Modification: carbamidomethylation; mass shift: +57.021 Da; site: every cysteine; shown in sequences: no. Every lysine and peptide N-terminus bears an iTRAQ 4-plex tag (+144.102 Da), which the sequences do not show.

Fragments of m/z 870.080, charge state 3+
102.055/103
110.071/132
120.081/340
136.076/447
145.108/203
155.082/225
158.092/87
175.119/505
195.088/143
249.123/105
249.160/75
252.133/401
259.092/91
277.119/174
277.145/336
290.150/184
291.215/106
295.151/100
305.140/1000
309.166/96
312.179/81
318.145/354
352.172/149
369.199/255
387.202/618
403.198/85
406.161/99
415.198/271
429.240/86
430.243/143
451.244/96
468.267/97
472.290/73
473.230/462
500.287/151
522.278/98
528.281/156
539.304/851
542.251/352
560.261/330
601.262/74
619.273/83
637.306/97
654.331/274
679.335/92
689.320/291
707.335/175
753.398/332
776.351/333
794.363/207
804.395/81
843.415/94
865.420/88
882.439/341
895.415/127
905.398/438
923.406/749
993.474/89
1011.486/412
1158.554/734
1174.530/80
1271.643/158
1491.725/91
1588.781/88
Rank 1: CPASFSEPPGYIFEEVDAVGHR
Estimated confidence: 99%
Lower-ranked matches: -
PTMs: only the fixed ones | Formula: C114[13C]3H170N29[15N]O36S | Theoretical neutral mass: 2607.2186 Da | Bonds covered: 20 of 21 | Source protein: Predicted gene 15229 (Gm15229, A0ABJ3HNY8) | Position in protein: 423-444 | Species: Mus musculus | Order not fixed by the main ion series: P2-A3
Annotated peaks:
175.119  y1
312.179  y2
369.199  y3
468.267  y4
539.304  y5
654.331  y6
753.398  y7
882.439  y8
1011.486  y9
1158.554  y10
1271.643  y11
1491.725  y13
1588.781  y14
843.415  y15++
305.140  b1
473.230  b3
560.261  b4
707.335  b5
794.363  b6
923.406  b7
1174.530  b10
158.092  y1-NH3
295.151  y2-NH3
352.172  y3-NH3
451.244  y4-NH3
522.278  y5-NH3
637.306  y6-NH3
865.420  y8-NH3
993.474  y9-H2O
542.251  b4-H2O
689.320  b5-H2O
776.351  b6-H2O
905.398  b7-H2O
277.145  a1
679.335  a5
895.415  a7
155.082  internal-PG
195.088  internal-GH
249.123  internal-FE-CO
252.133  internal-PPG
259.092  internal-EE
277.119  internal-FE
318.145  internal-PGY
403.198  internal-PASF
406.161  internal-FEE
415.198  internal-PPGY
528.281  internal-PPGYI
619.273  internal-PASFSE
102.055  imm. E
110.071  imm. H
120.081  imm. F
136.076  imm. Y
145.108  cleaved tag

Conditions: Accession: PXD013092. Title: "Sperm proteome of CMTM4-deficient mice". The sample was taken from Mus musculus. The sample: material: sperm; itraq mix: Cmtm4 knockout and wild type. The protease here was trypsin. Instrument: Q Exactive.